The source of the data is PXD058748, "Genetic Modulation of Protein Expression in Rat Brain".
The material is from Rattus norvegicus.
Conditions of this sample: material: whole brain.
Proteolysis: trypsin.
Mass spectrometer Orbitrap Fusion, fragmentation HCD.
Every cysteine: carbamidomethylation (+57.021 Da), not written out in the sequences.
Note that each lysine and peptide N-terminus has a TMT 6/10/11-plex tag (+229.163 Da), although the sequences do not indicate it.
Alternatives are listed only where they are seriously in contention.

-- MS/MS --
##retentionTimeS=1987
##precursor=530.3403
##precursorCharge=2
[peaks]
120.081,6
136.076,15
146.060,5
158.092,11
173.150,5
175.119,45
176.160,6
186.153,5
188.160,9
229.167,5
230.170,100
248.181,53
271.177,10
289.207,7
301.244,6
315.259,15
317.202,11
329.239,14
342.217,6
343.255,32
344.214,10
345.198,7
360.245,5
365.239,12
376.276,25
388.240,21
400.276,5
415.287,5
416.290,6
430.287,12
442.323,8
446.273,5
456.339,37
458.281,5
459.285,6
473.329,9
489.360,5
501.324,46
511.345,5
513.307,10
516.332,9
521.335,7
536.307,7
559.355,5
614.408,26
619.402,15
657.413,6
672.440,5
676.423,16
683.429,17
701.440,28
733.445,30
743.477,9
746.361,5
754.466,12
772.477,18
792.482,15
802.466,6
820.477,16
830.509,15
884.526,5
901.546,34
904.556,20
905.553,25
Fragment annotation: {"158.092": "y1-NH3", "175.119": "y1", "230.170": "whole tag", "271.177": "y2-NH3", "289.207": "a1", "317.202": "b1", "342.217": "y3-NH3", "360.245": "a2", "388.240": "b2", "446.273": "y4", "473.329": "a3", "501.324": "b3", "521.335": "p-H2O++", "559.355": "y5", "614.408": "b4", "672.440": "y6", "683.429": "b5-H2O", "701.440": "b5", "743.477": "y7", "754.466": "b6-H2O", "772.477": "b6"}
Candidate: SALISALR
Confidence: 99%
Calculated monoisotopic mass: 1058.6651 Da; Precursor mass error: +0.9 ppm; Matched intensity: 42%; Source protein: Sphingomyelin phosphodiesterase 2 (Smpd2, Q9ET64); Position in protein: 300-307; Observed mass: 1058.666 Da; Order not fixed by the main ion series: none